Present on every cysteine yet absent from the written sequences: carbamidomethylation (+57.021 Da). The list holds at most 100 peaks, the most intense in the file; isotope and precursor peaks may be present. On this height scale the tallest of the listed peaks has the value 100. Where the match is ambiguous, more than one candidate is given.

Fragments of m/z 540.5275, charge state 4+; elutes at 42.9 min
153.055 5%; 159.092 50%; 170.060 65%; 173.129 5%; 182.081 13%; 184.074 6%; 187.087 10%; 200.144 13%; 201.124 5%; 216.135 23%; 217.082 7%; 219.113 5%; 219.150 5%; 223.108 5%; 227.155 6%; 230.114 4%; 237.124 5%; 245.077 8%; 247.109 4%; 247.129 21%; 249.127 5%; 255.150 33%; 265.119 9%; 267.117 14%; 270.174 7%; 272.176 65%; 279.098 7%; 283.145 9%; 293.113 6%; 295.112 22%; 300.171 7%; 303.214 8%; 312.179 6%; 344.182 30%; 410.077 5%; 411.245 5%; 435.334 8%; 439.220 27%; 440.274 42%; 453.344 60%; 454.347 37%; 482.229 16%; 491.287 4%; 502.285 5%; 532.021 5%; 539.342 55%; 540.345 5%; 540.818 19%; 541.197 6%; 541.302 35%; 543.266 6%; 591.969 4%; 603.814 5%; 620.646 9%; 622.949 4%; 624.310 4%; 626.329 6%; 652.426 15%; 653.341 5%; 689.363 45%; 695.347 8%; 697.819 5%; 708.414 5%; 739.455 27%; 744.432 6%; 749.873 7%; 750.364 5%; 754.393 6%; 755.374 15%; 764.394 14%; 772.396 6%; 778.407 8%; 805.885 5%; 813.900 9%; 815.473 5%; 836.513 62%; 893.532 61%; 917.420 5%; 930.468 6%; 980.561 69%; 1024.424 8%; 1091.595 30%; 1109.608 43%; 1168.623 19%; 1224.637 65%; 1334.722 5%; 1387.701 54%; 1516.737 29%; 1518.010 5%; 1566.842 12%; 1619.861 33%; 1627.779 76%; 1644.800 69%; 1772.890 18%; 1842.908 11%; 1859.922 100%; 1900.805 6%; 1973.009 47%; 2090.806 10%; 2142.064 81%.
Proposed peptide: WISKQEYDESGPSIVHRK
Probability correct: 0.99
PTMs: none | Molecular formula: C96H147N27O30 | Theoretical neutral mass: 2158.0807 Da | Mass error: +0.1 ppm | Bond coverage: 16 of 17 | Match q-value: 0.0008
Labelled peaks: 303.214 y2, 440.274 y3, 270.174 y4^2, 652.426 y5, 739.455 y6, 836.513 y7, 893.532 y8, 980.561 y9, 1109.608 y10, 1224.637 y11, 1387.701 y12, 1516.737 y13, 1644.800 y14, 1772.890 y15, 1859.922 y16, 930.468 y16^2, 620.646 y16^3, 1973.009 y17, 300.171 b2, 772.396 b6, 1091.595 y10-H2O, 603.814 y11-H2O^2, 749.873 y13-H2O^2, 750.364 y13-NH3^2, 1627.779 y14-NH3, 813.900 y14-H2O^2, 1842.908 y16-NH3, 626.329 b5-NH3, 754.393 b6-H2O, 755.374 b6-NH3, 272.176 a2, 173.129 int(IS-CO), 201.124 int(IS), 216.135 int(SK), 217.082 int(ES), 245.077 int(DE), 265.119 int(EY-CO), 279.098 int(YD), 293.113 int(EY), 159.092 immonium W

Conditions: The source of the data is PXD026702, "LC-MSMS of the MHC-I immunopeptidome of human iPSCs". Sample: Homo sapiens. No protease was used to prepare these peptides. The peptides were measured on Q Exactive HF.